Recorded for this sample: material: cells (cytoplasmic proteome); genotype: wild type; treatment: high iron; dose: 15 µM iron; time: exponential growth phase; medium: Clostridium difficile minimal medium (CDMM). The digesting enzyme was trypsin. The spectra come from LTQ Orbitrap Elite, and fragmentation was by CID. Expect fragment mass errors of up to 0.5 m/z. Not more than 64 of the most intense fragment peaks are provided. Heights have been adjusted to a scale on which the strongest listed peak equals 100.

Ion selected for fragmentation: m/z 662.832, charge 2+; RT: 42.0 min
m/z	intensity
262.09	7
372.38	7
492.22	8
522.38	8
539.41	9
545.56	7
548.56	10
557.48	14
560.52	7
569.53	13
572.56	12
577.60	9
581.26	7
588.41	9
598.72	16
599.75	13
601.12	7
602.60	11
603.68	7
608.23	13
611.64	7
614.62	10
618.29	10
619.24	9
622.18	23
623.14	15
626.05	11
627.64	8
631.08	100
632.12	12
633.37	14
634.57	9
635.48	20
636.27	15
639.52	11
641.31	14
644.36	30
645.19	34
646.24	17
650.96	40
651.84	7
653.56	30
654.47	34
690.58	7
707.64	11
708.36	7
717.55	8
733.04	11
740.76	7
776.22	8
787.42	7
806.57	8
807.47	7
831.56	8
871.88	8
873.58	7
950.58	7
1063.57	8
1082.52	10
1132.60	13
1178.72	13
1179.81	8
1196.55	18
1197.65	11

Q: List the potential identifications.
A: KNEM(ox)VANFLDK (confidence 0.99)

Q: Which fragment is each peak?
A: y2 at 262.09, y4 at 522.38, y7 at 806.57, y9 at 1082.52, y10 at 1196.55, y10^2 at 598.72, b3 at 372.38, b5 at 618.29, b8 at 950.58, b9 at 1063.57, b5-NH3 at 601.12, precursor-H2O^2 at 653.56, y10+i at 1197.65